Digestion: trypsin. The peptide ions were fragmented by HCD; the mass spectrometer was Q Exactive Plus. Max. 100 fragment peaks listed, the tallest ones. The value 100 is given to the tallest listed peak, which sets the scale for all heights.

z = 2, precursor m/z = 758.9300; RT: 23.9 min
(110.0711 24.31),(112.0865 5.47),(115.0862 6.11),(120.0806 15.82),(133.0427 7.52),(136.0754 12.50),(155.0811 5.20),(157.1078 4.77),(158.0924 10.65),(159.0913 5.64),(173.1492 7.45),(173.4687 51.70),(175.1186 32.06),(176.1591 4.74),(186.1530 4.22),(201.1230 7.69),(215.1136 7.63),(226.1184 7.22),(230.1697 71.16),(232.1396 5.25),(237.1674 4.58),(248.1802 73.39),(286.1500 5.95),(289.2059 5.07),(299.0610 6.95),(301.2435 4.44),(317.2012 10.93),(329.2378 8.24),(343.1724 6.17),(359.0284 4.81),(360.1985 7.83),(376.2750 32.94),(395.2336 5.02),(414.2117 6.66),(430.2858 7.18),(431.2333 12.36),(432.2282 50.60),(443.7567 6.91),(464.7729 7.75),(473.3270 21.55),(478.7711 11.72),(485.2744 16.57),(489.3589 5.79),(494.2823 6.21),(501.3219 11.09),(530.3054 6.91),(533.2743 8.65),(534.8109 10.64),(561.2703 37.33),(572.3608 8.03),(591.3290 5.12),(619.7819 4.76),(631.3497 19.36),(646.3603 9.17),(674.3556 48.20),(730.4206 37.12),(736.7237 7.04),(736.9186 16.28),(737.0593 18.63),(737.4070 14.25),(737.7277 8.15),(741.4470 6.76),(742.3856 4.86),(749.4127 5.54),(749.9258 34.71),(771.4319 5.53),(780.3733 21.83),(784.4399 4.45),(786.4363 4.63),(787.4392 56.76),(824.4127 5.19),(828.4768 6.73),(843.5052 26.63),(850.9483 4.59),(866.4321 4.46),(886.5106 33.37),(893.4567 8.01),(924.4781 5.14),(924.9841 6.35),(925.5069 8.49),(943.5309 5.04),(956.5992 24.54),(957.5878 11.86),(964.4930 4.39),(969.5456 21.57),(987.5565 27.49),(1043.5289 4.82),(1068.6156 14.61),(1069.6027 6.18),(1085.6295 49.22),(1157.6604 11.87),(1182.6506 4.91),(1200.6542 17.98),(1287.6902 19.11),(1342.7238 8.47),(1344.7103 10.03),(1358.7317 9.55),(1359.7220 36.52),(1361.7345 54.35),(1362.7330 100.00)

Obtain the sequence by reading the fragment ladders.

The uncharged mass of the precursor at m/z 758.9300 (2+) is 1515.845 Da.

The y ions, taken from the C-terminus, build up from water plus a proton (19.018):
y1 175.1186: +156.1008 = R
y2 232.1396: +57.0210 = G
y 360.1985: +128.0589 = a mass that would fit Q, or A + G
y 431.2333: +71.0348 = A
y 530.3054: +99.0721 = V
y 631.3497: +101.0443 = T
y 730.4206: +99.0709 = V
y 843.5052: +113.0846 = L/I
y 956.5992: +113.0940 = L/I
y 1085.6295: +129.0303 = E
y 1200.6542: +115.0247 = D
From the last y ion to the intact peptide (MH+): 316.20 = S with the terminal +229.16

b-ion series, N-terminus onward, starting at 1.007 (a proton):
b1 317.2012: +316.1939 = S with the terminal +229.16
b2 432.2282: +115.0270 = D
b3 561.2703: +129.0421 = E
b4 674.3556: +113.0853 = L/I
b5 787.4392: +113.0836 = L/I
b6 886.5106: +99.0714 = V
b7 987.5565: +101.0459 = T
b9 1157.6604: +170.1039 = a mass that would fit A + V, or G + L/I
b 1342.7238: +185.0634 = a mass that would fit A + N, or G + Q
Last b -> MH+ - H2O (whole peptide): 156.12 = R

These singly charged ions give only part of the sequence: (+229.16)-SDELLVTVA{128.0589}GR. Leu and Ile weigh the same, so both are written L.

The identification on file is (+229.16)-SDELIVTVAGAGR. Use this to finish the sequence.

128.0589: GA, 128.059 by calculation
Peptide mass: 1515.846 Da (calculated).

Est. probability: 99%
Fragment matches: 112.09 -> R-NH3 immonium, 157.11 -> y1-H2O, 158.09 -> y1-NH3, 175.12 -> y1, 201.12 -> internal VT, 215.11 -> y2-NH3, 230.17 -> tag ion, 232.14 -> y2, 286.15 -> y3-NH3, 289.21 -> a1, 317.20 -> b1, 343.17 -> y4-NH3, 360.20 -> y4, 431.23 -> y5, 432.23 -> b2, 530.31 -> y6, 533.27 -> a3, 534.81 -> y11-NH3 2+, 561.27 -> b3, 631.35 -> y7, 646.36 -> a4, 674.36 -> b4, 730.42 -> y8, 749.93 -> p-H2O 2+, 787.44 -> b5, 843.51 -> y9, 886.51 -> b6, 956.60 -> y10, 969.55 -> b7-H2O, 987.56 -> b7, 1068.62 -> b8-H2O, 1085.63 -> y11, 1157.66 -> b9, 1182.65 -> y12-H2O, 1200.65 -> y12, 1342.72 -> b12